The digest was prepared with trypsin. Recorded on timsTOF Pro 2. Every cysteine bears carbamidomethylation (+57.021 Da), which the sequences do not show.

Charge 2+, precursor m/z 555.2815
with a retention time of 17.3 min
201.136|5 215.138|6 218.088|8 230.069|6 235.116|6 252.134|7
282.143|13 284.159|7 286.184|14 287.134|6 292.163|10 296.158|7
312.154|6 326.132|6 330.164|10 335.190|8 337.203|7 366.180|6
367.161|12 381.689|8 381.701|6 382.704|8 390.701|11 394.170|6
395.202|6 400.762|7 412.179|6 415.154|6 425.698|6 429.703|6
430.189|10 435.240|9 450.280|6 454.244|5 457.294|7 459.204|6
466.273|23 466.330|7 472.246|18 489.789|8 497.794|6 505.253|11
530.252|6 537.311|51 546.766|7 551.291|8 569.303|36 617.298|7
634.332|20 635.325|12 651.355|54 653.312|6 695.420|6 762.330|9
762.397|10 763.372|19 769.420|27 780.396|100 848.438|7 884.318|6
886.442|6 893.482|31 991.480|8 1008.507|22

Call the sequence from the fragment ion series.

The precursor has m/z 555.2815 and charge 2+, which gives a neutral mass of 1108.548 Da.

y ladder, starting at 19.018 for water plus a proton, read from the C-terminus:
y? 466.273: +447.255 = an open gap
y? 537.311: +71.038 = A
y? 651.355: +114.044 = N
y? 780.396: +129.041 = E
y? 893.482: +113.086 = L/I
y? 1008.507: +115.025 = D
Beyond the last y ion, up to the whole peptide (MH+): 101.05 = T

For the b series, read from the N-terminus and start from a proton (1.007):
b? 330.164: +329.157 = an open gap
b? 459.204: +129.040 = E

So far the sequence reads TDLENA[447.255], with masses in place of the unread parts. L is written for L/I.

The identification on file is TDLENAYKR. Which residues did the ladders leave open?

- YKR: calculated 447.259, observed 447.255
The peptide's calculated mass is 1108.551 Da.

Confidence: confident
Explained peaks:
  286.184 y2-NH3+
  292.163 int(YK)
  312.154 b3-H2O+
  330.164 b3+
  381.701 y6-H2O++
  390.701 y6++
  459.204 b4+
  466.273 y3+
  537.311 y4+
  546.766 p-NH3++
  634.332 y5-NH3+
  651.355 y5+
  763.372 y6-NH3+
  780.396 y6+
  893.482 y7+
  991.480 y8-NH3+
  1008.507 y8+